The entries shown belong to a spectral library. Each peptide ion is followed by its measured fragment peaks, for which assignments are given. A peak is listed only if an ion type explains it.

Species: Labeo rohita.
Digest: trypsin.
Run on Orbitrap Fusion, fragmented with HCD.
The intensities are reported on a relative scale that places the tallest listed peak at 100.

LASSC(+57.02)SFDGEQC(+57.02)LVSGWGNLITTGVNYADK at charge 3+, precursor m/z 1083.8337
<peaks>
> 120.079:6.4 "Imm-F"
> 129.101:5.8 "y1-H2O"
> 133.042:8.7 "Imm-C(cam)"
> 147.111:7.0 "y1"
> 159.090:41.6 "Imm-W"
> 185.127:10.5 "b2"
> 244.106:5.6 "internal GW"
> 262.138:8.6 "y2"
> 274.120:6.3 "internal C(+57.02)L"
> 331.137:7.2 "internal SGW"
> 333.175:14.9 "y3"
> 496.237:15.8 "y4"
> 610.280:29.8 "y5"
> 709.351:6.2 "y6"
> 766.369:26.8 "y7"
> 867.414:31.5 "y8"
> 951.433:6.4 "y9-NH3"
> 968.462:100.0 "y9"
> 1054.412:12.1 "b10"
> 1081.544:56.8 "y10"
> 1164.456:6.9 "b11-H2O"
> 1182.472:9.6 "b11"
> 1194.612:11.8 "y11"
> 1308.659:11.8 "y12"
> 1342.504:9.5 "b12"
> 1348.652:6.2 "y13-NH3"
> 1365.693:34.2 "y13"
> 1554.653:6.8 "b14"
> 1608.785:8.4 "y15"
> 1695.827:11.2 "y16"
</peaks>
ID confidence: 99%

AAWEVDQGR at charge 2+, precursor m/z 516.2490
<peaks>
> 115.085:31.1 "a2"
> 143.081:13.9 "b2"
> 159.090:98.9 "Imm-W"
> 175.118:26.3 "y1"
> 329.158:13.8 "b3"
> 360.197:41.5 "y3"
> 436.695:17.4 "y7-NH3^2"
> 445.207:11.3 "y7^2"
> 458.198:11.2 "b4"
> 475.223:45.9 "y4"
> 574.291:84.5 "y5"
> 685.322:16.1 "y6-H2O"
> 703.335:100.0 "y6"
> 889.411:38.8 "y7"
</peaks>
ID confidence: 99%

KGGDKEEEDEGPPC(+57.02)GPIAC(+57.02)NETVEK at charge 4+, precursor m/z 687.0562
<peaks>
> 129.101:22.6 "y1-H2O"
> 147.111:15.2 "y1"
> 276.153:11.6 "y2"
> 476.271:11.9 "y4"
> 559.241:11.2 "b10^2"
> 578.737:18.8 "b11-H2O^2"
> 580.782:11.4 "y10^2"
> 581.279:13.6 "y10^2+i"
> 587.742:95.2 "b11^2"
> 636.269:28.1 "b12^2"
> 636.768:30.4 "b12^2+i"
> 719.346:18.2 "y6"
> 764.809:12.9 "b14^2"
> 784.314:15.2 "b15-H2O^2"
> 793.318:100.0 "b15^2"
> 873.394:11.2 "b8"
> 879.381:55.6 "y7"
> 898.395:11.4 "b17^2"
> 950.414:86.4 "y8"
> 951.419:88.4 "y8+i"
> 1063.500:18.4 "y9"
> 1160.544:18.6 "y10"
> 1174.470:14.5 "b11"
> 1217.557:16.9 "y11"
</peaks>
ID confidence: 99%